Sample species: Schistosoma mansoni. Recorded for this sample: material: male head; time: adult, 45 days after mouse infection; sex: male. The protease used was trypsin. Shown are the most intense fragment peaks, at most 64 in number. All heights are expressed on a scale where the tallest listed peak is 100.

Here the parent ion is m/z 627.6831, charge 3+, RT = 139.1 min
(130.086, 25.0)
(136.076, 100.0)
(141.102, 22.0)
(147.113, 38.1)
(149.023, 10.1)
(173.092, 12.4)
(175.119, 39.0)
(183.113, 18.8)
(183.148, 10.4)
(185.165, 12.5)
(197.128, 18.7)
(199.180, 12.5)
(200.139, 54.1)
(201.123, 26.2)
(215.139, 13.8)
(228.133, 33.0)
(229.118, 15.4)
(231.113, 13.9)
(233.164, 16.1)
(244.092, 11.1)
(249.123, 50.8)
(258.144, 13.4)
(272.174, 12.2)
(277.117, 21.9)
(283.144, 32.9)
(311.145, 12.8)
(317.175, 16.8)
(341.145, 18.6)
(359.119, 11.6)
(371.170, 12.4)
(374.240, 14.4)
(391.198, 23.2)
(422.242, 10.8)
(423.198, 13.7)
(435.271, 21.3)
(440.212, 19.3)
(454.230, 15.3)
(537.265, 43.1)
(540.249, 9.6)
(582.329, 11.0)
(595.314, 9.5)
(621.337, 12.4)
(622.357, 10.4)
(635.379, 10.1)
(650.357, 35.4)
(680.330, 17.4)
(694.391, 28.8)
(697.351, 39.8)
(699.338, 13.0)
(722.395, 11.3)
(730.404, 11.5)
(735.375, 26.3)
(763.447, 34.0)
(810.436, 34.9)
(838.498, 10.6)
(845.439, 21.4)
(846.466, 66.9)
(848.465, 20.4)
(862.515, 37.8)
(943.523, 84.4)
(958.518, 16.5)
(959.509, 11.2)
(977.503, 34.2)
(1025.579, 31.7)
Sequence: DLKPENILLDENLNIK - very high
Chemical formula: C83H141N21O28 | Monoisotopic mass: 1880.0255 Da | Error: +1.1 ppm | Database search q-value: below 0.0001 | Protein match: phosphorylase kinase (G4V683) | Position in protein: 151-166 | Organism: Schistosoma mansoni | Measured neutral mass: 1880.027 Da | Residues whose order the peaks leave open: D1-L2, K3-N6, E11-L13, N14-I15
Marked peaks: 147.11 = y1; 374.24 = y3; 730.40 = y6; 845.44 = y7; 958.52 = y8; 229.12 = b2; 697.35 = b6; 810.44 = b7; 130.09 = y1-NH3; 680.33 = b6-NH3; 201.12 = a2